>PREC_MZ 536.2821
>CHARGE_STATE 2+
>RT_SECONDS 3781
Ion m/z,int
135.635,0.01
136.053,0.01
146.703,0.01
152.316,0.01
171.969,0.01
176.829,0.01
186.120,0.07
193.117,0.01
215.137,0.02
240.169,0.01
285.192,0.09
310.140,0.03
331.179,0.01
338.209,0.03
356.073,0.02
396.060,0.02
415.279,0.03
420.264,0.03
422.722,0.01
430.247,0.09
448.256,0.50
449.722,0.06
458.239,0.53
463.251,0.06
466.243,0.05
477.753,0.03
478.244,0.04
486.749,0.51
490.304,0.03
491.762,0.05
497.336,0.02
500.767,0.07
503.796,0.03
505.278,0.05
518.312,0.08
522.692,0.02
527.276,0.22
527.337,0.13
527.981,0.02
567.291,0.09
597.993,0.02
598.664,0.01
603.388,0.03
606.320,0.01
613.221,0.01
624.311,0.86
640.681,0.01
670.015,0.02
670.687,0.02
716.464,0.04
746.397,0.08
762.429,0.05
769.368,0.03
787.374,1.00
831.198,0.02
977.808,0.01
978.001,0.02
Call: VGKYGTRYGA
Confidence: 0.99
Modifications: none; Elemental formula: C48H74N14O14; Precursor mass error: -1.2 ppm; Matched intensity: 81%; Backbone bonds with an ion: 9 of 9; Protein match: Large ribosomal subunit protein eL43 (RPL37A, P61513); Organism: Homo sapiens; Precursor neutral mass: 1070.550 Da; Residues whose order the peaks leave open: none
Interpreted peaks:
y3: 310.140
y4: 466.243
y5: 567.291
y6: 624.311
y7: 787.374
y8^2: 458.239
y9^2: 486.749
b3: 285.192
b4: 448.256
b5: 505.278
b6: 606.320
b7: 762.429
b8^2: 463.251
b9^2: 491.762
y7-18: 769.368
y8-17^2: 449.722
b4-18: 430.247
a4: 420.264
prec-18^2: 527.276
YGTR internal: 478.244

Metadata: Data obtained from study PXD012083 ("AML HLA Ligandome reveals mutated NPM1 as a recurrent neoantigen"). Taxon: Homo sapiens. Cell lysis, HLA class I capture with W6/32 or HLA-DR capture with L243 on Protein A Sepharose, acetic acid elution, MWCO filtration, C18 StageTip desalting; nanoLC-MS/MS on in-house C18 columns, Orbitrap Elite (patients) or Fusion Lumos (cell lines). Sample conditions: material: peripheral blood mononuclear cells; clinical group: acute myeloid leukemia; extract: HLA-bound peptides (immunoprecipitation). Was there a digestion step? No, the peptides were measured without protease treatment. Dissociation method: CID.